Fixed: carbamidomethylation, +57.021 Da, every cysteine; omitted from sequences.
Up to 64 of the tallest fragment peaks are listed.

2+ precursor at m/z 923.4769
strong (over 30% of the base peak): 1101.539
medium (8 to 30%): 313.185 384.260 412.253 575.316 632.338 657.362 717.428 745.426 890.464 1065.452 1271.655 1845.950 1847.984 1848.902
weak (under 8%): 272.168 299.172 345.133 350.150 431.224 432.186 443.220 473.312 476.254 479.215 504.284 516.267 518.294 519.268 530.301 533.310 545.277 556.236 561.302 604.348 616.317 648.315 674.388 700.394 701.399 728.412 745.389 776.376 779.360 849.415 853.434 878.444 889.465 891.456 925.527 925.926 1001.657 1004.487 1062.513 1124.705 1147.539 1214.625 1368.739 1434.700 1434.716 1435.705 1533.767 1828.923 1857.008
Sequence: LAQVYGLPDLQEACLR, probability 0.99
Formula: C81H132N22O25S | Precursor error: -3.4 ppm | Intensity explained: 62% | Bonds covered: 10 of 15 | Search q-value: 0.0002 | Species: Homo sapiens | Observed mass: 1844.939 Da | Residues whose order the peaks leave open: L1-Q3, A13-R16
Fragment ions: AQV internal at 299.172 | b_3 at 313.185 | a_4 at 384.260 | b_4 at 412.253 | y_4 at 519.268 | b_5 at 575.316 | a_6 at 604.348 | b_6 at 632.338 | y_5 at 648.315 | a_7 at 717.428 | b_7 at 745.426 | y_6 at 776.376 | y_7 at 889.465 | y_8 at 1004.487 | y_9 at 1101.539 | y_10 at 1214.625 | y_11 at 1271.655 | y_12 at 1434.700 | y_12 13C at 1435.705 | y_13 at 1533.767 | prec at 1845.950

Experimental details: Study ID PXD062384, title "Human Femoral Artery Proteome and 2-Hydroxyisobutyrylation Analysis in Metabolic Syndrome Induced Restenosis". The specimen is from Homo sapiens. The protein sample was treated with trypsin for digestion. Instrument of acquisition: timsTOF Pro. Where isotope peaks gave a fragment's charge, it was converted to its singly charged m/z.